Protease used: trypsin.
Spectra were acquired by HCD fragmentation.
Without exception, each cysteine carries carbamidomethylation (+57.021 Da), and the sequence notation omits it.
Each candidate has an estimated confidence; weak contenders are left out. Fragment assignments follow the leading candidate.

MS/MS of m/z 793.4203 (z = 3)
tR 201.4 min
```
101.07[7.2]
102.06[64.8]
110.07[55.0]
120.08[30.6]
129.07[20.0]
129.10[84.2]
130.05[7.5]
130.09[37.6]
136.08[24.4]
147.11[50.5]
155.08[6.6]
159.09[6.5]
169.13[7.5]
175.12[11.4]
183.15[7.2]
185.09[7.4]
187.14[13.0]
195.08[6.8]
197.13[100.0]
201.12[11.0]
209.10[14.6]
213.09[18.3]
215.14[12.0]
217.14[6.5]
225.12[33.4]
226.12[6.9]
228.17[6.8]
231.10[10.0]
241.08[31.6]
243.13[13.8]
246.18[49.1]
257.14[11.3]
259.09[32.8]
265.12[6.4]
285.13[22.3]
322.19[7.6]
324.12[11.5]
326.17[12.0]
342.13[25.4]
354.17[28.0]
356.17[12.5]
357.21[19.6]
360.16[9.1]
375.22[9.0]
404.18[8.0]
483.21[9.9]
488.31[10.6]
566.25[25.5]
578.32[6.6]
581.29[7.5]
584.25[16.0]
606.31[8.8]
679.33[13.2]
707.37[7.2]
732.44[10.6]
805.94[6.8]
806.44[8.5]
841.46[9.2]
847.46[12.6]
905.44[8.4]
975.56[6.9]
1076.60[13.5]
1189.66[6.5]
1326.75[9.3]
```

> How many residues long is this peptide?
Number of residues: 20.

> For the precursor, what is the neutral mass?
Take the m/z, subtract 1.00728, multiply what remains by 3, and you get 2377.239 Da.

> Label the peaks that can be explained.
  147.11 y1 +K
  246.18 y2 +V
  375.22 y3 +E
  732.44 y6 +MLL
  847.46 y7 +D
  975.56 y8 +K
  1076.60 y9 +T
  1326.75 y11 +HL
  805.94 y13^2 +HF
  841.46 y14^2 +A
  225.12 b2 +[Gln->pyro-Glu]-QI
  354.17 b3 +E
  483.21 b4 +E
  584.25 b5 +T
  905.44 b8 +LAH
  129.10 y1-18
  130.09 y1-17
  228.17 y2-18
  357.21 y3-18
  566.25 b5-18
  679.33 b6-18
  197.13 a2
  326.17 a3
  187.14 internal TL-28
  209.10 internal AH
  213.09 internal ET-18
  215.14 internal TL
  231.10 internal ET
  241.08 internal EE-18
  243.13 internal IE
  257.14 internal HF-28
  259.09 internal EE
  285.13 internal HF
  322.19 internal LAH
  356.17 internal AHF
  360.16 internal DML
  101.07 imm Q
  102.06 imm E
  110.07 imm H
  120.08 imm F
  806.44 y13^2 iso1

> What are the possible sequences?
[Gln->pyro-Glu]-QIEETLAHFHLTKDMLLEVK
Probability: 0.99

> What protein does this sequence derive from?
Hexokinase-1 (HK1, P19367), residues 469 to 488.